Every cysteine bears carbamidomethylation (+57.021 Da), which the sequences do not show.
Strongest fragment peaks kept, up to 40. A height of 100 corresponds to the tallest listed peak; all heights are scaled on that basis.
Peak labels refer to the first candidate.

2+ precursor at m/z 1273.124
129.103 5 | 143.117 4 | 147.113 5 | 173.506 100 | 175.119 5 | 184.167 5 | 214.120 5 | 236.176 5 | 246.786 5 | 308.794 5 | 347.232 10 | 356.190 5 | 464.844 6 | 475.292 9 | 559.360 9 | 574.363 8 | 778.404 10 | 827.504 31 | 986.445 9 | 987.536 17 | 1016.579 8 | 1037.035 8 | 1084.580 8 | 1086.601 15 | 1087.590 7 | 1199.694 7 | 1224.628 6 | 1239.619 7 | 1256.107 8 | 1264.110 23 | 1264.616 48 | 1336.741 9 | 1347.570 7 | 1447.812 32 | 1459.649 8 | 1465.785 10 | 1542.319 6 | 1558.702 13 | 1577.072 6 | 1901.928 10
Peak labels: 147.113 [y1], 347.232 [y3], 475.292 [y4], 574.363 [y5], 827.504 [y8], 987.536 [y9], 1086.601 [y10], 1199.694 [y11], 1336.741 [y12], 1465.785 [y13], 1459.649 [b13], 1558.702 [b14], 986.445 [b18 2+], 129.103 [y1-H2O], 1264.110 [p-H2O 2+], 1264.616 [p-NH3 2+]
Interpretation: ENTEGEYSGIEHIVCPGVVQSIK
Conf.: probable
Modified residues: only the fixed ones | Backbone bonds with an ion: 10 of 22 | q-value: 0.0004 | Neutral mass: 2544.233 Da

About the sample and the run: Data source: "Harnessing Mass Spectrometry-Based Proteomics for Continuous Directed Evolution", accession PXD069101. Source organism: Saccharomyces cerevisiae. Experimental condition: method: nano C18 LC, Orbitrap Fusion DDA, label-free. Protease for the digest: trypsin. Method used for fragmentation: HCD.